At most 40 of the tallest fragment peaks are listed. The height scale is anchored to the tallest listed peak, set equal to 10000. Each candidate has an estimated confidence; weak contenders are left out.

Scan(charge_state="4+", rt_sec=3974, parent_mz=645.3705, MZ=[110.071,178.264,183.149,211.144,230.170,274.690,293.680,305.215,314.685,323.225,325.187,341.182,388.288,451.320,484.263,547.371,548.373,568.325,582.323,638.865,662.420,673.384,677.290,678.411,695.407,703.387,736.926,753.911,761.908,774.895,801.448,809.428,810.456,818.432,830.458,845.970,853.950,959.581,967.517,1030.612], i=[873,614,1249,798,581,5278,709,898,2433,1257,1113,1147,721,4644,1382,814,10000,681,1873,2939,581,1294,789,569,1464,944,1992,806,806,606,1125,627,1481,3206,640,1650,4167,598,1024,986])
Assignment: (+304.21)-VAPEEHPVLLTEAP(+15.99)LNPK(+304.21)
Est. probability: 35%
Lower-ranked matches: something else 65%
Observed mass: 2577.453 Da
Peak identities: 110.071 is Imm-H; 274.690 is y2++; 305.215 is intact tag; 325.187 is int. LNP; 341.182 is int. P(+15.99)LN; 451.320 is y1; 484.263 is b6++; 548.373 is y2; 582.323 is b8++; 638.865 is b9++; 662.420 is y3; 695.407 is b10++; 736.926 is b11-H2O++; 801.448 is b12-H2O++; 810.456 is b12++; 830.458 is b5; 845.970 is b13++; 959.581 is y6; 967.517 is b6

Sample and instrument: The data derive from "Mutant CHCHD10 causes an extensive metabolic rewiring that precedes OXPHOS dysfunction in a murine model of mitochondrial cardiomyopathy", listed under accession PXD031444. The specimen is from Mus musculus. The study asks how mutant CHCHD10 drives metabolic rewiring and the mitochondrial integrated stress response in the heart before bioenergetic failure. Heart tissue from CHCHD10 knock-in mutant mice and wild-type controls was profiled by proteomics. Sample details: material: heart. Protease for the digest: trypsin. Note that the data were acquired on Orbitrap Fusion Lumos with HCD fragmentation.